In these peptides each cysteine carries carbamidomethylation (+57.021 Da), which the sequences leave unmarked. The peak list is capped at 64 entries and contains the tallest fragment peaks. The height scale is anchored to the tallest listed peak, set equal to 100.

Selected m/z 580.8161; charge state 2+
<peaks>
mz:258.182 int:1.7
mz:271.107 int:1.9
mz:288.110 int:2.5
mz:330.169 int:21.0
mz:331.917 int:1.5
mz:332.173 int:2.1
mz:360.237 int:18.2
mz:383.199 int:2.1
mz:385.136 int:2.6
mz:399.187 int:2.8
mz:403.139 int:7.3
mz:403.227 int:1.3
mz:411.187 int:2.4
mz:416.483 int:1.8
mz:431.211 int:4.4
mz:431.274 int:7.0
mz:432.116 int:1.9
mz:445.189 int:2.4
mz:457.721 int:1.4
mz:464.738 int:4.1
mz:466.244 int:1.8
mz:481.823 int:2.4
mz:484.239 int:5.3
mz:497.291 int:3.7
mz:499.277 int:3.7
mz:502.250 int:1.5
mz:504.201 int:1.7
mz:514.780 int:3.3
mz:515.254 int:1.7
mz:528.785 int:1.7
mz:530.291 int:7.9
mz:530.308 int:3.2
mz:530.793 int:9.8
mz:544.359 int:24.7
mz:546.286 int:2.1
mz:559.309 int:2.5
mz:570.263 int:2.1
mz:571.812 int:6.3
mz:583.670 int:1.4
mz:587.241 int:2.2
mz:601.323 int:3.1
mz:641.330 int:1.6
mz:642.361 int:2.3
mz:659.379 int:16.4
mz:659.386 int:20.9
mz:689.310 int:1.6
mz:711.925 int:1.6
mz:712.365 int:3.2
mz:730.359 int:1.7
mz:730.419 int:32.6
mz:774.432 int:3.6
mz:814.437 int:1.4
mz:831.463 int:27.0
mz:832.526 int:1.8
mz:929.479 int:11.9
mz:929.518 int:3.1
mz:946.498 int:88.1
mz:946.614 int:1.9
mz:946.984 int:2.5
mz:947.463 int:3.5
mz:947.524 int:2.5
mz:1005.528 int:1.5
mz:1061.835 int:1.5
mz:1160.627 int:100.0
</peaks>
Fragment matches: 360.237 y3; 431.274 y4; 544.359 y5; 659.386 y6; 730.419 y7; 831.463 y8; 946.498 y9; 530.291 y10(2+); 330.169 b3; 431.211 b4; 502.250 b5; 730.359 b7; 642.361 y6-NH3; 814.437 y8-NH3; 929.479 y9-NH3; 464.738 y9-H2O(2+); 484.239 b5-H2O; 712.365 b7-H2O; 571.812 p-H2O(2+); 1160.627 p; 530.793 y10(2+) isotope
Peptide call: TLDTADLAGKR
ID confidence: very high
PTMs: none; Elemental formula: C48H85N15O18; Error: -1.8 ppm; Explained intensity: 78%; Source protein: Phosphoglycerate kinase (pgk, B8H4J9); Taxon: Caulobacter vibrioides

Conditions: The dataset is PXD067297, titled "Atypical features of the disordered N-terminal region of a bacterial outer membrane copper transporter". Organism: Caulobacter vibrioides NA1000. Experimental condition: strain: NA1000; medium: PYE. Proteolysis was carried out with trypsin. Instrument | timsTOF Pro.